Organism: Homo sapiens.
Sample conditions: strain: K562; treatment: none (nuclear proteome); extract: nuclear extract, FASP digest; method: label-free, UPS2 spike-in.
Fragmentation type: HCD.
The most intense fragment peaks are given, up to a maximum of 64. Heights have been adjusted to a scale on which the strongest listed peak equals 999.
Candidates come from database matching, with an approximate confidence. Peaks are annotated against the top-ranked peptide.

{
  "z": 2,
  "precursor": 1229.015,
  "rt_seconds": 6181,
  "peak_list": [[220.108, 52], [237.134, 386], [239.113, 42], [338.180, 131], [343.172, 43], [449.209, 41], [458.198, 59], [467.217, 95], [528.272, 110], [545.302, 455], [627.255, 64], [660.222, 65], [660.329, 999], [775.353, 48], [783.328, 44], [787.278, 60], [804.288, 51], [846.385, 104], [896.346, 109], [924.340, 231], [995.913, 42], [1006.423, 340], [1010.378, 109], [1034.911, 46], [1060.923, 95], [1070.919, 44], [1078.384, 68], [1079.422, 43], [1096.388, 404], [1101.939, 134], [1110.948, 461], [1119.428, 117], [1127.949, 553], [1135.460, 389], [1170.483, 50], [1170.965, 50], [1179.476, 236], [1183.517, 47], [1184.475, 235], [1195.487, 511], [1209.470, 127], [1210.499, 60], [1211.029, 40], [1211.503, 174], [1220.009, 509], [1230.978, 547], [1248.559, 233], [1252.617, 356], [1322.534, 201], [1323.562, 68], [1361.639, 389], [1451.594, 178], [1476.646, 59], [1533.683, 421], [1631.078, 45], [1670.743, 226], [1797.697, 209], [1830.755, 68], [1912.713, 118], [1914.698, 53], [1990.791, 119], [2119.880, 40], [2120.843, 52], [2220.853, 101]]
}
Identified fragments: 545.302 (y5); 660.329 (y6); 775.353 (y7); 846.385 (y8); 1006.423 (y9); 1135.460 (y10); 1248.559 (y11); 1361.639 (y12); 1476.646 (y13); 1533.683 (y14); 1670.743 (y15); 1830.755 (y16); 1990.791 (y17); 995.913 (y17++); 2220.853 (y19); 1110.948 (y19++); 1179.476 (y20++); 237.134 (b2); 338.180 (b3); 467.217 (b4); 627.255 (b5); 787.278 (b6); 924.340 (b7); 1096.388 (b9); 1209.470 (b10); 1322.534 (b11); 1451.594 (b12); 1797.697 (b15); 1912.713 (b16); 1034.911 (b17++); 1127.949 (b19++); 1184.475 (b20++); 528.272 (y5-NH3); 1101.939 (y19-H2O++); 1170.483 (y20-H2O++); 1170.965 (y20-NH3++); 449.209 (b4-H2O); 1078.384 (b9-H2O); 1119.428 (b19-NH3++); 896.346 (a7); 1220.009 (precursor-H2O++); 239.113 (int HT); 343.172 (int DRA); 458.198 (int ADDR)
Plausible peptides:
  VHTEC[Carbamidomethyl]C[Carbamidomethyl]HGDLLEC[Carbamidomethyl]ADDRADLA: 99%
Modifications: carbamidomethylation on C5, carbamidomethylation on C6 and carbamidomethylation on C13; Molecular formula: C97H153N31O38S3; Explained intensity: 78%; Bonds covered: 19 of 20; Source protein: Albumin (ALB, P02768); Residues: 265-285; Precursor neutral mass: 2456.015 Da; Order not fixed by the main ion series: A18-D19